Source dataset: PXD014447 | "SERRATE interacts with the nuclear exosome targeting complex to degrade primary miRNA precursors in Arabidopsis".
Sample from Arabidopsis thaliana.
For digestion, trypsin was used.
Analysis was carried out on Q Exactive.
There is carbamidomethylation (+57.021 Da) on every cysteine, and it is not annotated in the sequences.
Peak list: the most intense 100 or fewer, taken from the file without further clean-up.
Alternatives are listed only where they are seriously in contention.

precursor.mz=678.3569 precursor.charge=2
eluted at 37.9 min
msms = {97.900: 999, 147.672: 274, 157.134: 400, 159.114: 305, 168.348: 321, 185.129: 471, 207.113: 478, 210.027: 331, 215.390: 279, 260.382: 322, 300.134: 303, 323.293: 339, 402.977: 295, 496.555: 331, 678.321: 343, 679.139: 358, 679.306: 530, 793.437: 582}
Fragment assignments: y7 793.437, b2 185.129, a2 157.134
Peptide call: IASAGYPQHNVAK
Confidence: weak, 60%